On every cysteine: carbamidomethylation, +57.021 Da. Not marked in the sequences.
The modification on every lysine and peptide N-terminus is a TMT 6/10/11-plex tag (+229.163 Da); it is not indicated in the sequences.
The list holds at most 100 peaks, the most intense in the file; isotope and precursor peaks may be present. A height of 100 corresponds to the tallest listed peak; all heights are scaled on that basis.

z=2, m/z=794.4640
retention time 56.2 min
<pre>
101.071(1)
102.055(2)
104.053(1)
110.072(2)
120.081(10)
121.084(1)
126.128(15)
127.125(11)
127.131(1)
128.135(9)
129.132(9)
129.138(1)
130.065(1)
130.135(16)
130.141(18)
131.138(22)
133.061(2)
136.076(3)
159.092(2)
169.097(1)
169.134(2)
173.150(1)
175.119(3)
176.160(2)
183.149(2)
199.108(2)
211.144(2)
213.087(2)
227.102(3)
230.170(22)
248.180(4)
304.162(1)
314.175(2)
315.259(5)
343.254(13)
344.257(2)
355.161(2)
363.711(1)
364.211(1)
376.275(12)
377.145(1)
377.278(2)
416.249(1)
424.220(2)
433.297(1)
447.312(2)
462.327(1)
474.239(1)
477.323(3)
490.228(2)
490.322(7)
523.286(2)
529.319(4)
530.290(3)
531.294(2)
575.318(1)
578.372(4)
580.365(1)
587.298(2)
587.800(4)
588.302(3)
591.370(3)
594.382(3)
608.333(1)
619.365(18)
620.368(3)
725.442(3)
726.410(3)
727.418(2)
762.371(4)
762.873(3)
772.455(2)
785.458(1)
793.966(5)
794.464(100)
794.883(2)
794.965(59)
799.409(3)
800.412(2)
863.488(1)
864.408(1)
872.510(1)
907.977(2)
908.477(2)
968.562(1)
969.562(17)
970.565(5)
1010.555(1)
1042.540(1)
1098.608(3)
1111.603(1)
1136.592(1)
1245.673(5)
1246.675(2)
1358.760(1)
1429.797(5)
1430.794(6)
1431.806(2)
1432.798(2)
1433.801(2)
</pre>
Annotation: y1 (376.275) | y2 (477.323) | y3 (578.372) | y4 (725.442) | y5 (872.510) | y6 (969.562) | y7 (1098.608) | y8 (1245.673) | b1 (343.254) | b2 (490.322) | b3 (619.365) | b5 (863.488) | b6 (1010.555) | b7 (1111.603) | a1 (315.259) | a2 (462.327) | a3 (591.370) | precursor-H2O^2+ (785.458) | precursor^2+ (794.464) | EP-CO internal (199.108) | EP internal (227.102) | immonium E (102.055) | immonium F (120.081) | intact tag (230.170) | reporter ion (126.128) | reporter ion (127.125) | reporter ion (127.131) | reporter ion (128.135) | reporter ion (129.132) | reporter ion (129.138) | reporter ion (130.135) | reporter ion (130.141) | reporter ion (131.138) | immonium F 13C (121.084) | b1 13C (344.257) | y1 13C (377.278) | b3 13C (620.368) | precursor^2+ 13C (794.965) | y6 13C (970.565) | y8 13C (1246.675)
Peptide call: IFEPFFTTK (0.85) or LFEPFFTTK (0.15)
Leucine and isoleucine cannot be told apart here.
PTMs: only the fixed ones
Elemental formula: C73[13C]8H120N12[15N]2O18
Precursor mass error: +1.3 ppm
Share of listed intensity explained: 76%
Bonds covered: 8 of 8
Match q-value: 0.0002
Neutral mass: 1586.913 Da

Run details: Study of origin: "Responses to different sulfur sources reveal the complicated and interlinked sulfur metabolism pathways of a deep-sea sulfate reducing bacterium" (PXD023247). The sample was taken from Oceanidesulfovibrio marinus. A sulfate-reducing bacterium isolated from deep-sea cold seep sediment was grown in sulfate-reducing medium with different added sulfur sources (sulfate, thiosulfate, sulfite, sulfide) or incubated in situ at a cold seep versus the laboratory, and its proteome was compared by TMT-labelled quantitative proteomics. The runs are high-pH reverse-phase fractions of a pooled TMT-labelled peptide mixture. Experimental condition: run type: fraction series; strain: CS1; material: cells. The protease here was trypsin. Tandem mass spectra were obtained on Q Exactive Plus by means of HCD fragmentation.